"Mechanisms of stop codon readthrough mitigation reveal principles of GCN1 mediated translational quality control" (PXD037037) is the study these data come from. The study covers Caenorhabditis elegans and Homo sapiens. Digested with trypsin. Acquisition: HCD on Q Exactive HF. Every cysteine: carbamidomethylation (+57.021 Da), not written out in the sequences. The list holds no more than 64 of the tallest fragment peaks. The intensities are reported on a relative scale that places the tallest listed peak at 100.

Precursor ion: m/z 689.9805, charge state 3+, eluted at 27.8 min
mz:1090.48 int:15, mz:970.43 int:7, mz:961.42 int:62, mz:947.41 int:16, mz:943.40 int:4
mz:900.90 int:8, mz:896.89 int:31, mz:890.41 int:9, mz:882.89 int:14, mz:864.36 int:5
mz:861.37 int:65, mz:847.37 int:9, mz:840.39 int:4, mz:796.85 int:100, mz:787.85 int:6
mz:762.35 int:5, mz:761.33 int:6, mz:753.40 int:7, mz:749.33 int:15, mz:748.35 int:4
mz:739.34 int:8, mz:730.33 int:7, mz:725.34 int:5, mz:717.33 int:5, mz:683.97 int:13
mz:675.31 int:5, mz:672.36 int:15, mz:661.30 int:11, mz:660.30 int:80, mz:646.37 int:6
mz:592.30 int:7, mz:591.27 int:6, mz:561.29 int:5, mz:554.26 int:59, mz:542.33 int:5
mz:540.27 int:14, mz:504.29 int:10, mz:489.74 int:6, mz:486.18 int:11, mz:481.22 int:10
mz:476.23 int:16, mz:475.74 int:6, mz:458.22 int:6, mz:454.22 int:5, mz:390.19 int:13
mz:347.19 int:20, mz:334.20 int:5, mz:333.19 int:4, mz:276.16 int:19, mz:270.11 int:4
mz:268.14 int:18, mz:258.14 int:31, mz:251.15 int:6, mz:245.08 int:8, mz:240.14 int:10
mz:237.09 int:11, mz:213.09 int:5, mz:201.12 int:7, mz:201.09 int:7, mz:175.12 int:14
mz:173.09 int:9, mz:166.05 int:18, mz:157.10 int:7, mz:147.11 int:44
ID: [-17.0265]-QRPREEQAEPDGTDEAEK (prob. 99%)
Chemical formula: C83H130N26O36; Theoretical neutral mass: 2066.9141 Da; Error: +2.7 ppm; From protein: Myosin-4 (unc-54, P02566); Position in protein: 364-381; Organism: Caenorhabditis elegans; Observed mass: 2066.920 Da; Residues whose order the peaks leave open: Q1-R2, P3-E6, G12-T13
Peak assignments:
mz:1090.48 int:15 <n/a>, mz:970.43 int:7 <n/a>, mz:961.42 int:62 <y9>, mz:947.41 int:16 <n/a>, mz:943.40 int:4 <y9-H2O>
mz:900.90 int:8 <y16 2+>, mz:896.89 int:31 <b16 2+>, mz:890.41 int:9 <b7-NH3>, mz:882.89 int:14 <n/a>, mz:864.36 int:5 <y8>
mz:861.37 int:65 <b15 2+>, mz:847.37 int:9 <n/a>, mz:840.39 int:4 <n/a>, mz:796.85 int:100 <b14 2+>, mz:787.85 int:6 <b14-H2O 2+>
mz:762.35 int:5 <b6-NH3>, mz:761.33 int:6 <n/a>, mz:753.40 int:7 <n/a>, mz:749.33 int:15 <y7>, mz:748.35 int:4 <n/a>
mz:739.34 int:8 <b13 2+>, mz:730.33 int:7 <b13-H2O 2+>, mz:725.34 int:5 <n/a>, mz:717.33 int:5 <n/a>, mz:683.97 int:13 <prec-H2O 3+>
mz:675.31 int:5 <n/a>, mz:672.36 int:15 <n/a>, mz:661.30 int:11 <n/a>, mz:660.30 int:80 <b11 2+>, mz:646.37 int:6 <n/a>
mz:592.30 int:7 <n/a>, mz:591.27 int:6 <y5>, mz:561.29 int:5 <n/a>, mz:554.26 int:59 <b9 2+>, mz:542.33 int:5 <n/a>
mz:540.27 int:14 <n/a>, mz:504.29 int:10 <n/a>, mz:489.74 int:6 <b8 2+>, mz:486.18 int:11 <internal PDGTD>, mz:481.22 int:10 <n/a>
mz:476.23 int:16 <y4>, mz:475.74 int:6 <n/a>, mz:458.22 int:6 <y4-H2O>, mz:454.22 int:5 <b7 2+>, mz:390.19 int:13 <b6 2+>
mz:347.19 int:20 <y3>, mz:334.20 int:5 <n/a>, mz:333.19 int:4 <n/a>, mz:276.16 int:19 <y2>, mz:270.11 int:4 <internal PDG>
mz:268.14 int:18 <b2>, mz:258.14 int:31 <y2-H2O>, mz:251.15 int:6 <n/a>, mz:245.08 int:8 <internal DE>, mz:240.14 int:10 <n/a>
mz:237.09 int:11 <n/a>, mz:213.09 int:5 <internal PD>, mz:201.12 int:7 <n/a>, mz:201.09 int:7 <internal AE>, mz:175.12 int:14 <n/a>
mz:173.09 int:9 <internal AE-CO>, mz:166.05 int:18 <n/a>, mz:157.10 int:7 <n/a>, mz:147.11 int:44 <y1>